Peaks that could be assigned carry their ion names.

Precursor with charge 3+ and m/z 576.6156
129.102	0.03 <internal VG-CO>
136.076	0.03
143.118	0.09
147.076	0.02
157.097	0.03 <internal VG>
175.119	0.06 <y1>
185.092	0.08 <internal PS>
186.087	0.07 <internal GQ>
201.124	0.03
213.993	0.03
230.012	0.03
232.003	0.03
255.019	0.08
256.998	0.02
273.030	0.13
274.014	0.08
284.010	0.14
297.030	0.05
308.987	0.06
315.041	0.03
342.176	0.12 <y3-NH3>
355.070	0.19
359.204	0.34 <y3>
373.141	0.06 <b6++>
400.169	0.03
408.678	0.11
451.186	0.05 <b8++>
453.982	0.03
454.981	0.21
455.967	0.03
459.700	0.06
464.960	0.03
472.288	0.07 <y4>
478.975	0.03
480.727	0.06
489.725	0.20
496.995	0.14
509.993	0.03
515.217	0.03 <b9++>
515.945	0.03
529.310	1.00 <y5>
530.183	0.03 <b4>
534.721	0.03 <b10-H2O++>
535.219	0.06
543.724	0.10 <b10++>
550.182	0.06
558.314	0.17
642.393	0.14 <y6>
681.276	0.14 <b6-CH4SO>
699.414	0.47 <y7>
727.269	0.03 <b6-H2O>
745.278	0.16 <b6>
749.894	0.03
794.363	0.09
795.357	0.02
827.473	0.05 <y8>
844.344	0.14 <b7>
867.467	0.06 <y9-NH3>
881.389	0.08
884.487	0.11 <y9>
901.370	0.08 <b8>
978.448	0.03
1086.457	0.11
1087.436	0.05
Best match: M[+15.9949]MNHSQVGQGIGIPSR
Confidence in the match: 50%
Lower-ranked matches: MM[+15.9949]NHSQVGQGIGIPSR [45%]
The site of the modification is ambiguous.
Taxon: Homo sapiens
Neutral mass: 1726.825 Da

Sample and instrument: The sample was sourced from Homo sapiens. Fragmentation method: HCD.